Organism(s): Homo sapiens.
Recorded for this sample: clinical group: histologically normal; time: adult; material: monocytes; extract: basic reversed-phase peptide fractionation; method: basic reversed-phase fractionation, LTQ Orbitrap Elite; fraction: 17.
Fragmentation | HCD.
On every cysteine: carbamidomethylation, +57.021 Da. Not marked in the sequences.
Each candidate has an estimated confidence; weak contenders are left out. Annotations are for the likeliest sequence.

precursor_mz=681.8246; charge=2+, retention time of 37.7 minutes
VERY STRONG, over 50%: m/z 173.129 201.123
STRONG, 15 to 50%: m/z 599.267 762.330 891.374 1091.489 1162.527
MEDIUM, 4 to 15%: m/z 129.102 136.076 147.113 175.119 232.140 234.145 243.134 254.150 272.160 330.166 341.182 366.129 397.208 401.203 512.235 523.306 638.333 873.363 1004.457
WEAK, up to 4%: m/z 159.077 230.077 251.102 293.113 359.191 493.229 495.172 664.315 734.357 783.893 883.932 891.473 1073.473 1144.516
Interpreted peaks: 147.113 y1 +K, 234.145 y2 +S, 397.208 y3 +Y, 512.235 y4 +D, 599.267 y5 +S, 762.330 y6 +Y, 891.374 y7 +E, 1004.457 y8 +L, 1091.489 y9 +S, 1162.527 y10 +A, 201.123 b2 +SL, 272.160 b3 +A, 359.191 b4 +S, 129.102 y1-H2O, 873.363 y7-H2O, 1073.473 y9-H2O, 1144.516 y10-H2O, 254.150 b3-H2O, 341.182 b4-H2O, 173.129 a2, 159.077 int. AS, 243.134 int. LE, 251.102 int. YS, 293.113 int. EY, 330.166 int. SLE, 366.129 int. YSD, 401.203 int. ASLE, 493.229 int. SLEY, 495.172 int. EYSD, 136.076 imm(Y)
First choice: SLASLEYSDYSK (99%)
Modifications: none; Elemental formula: C60H91N13O23; Calculated mass: 1361.6351 Da; Organism: Homo sapiens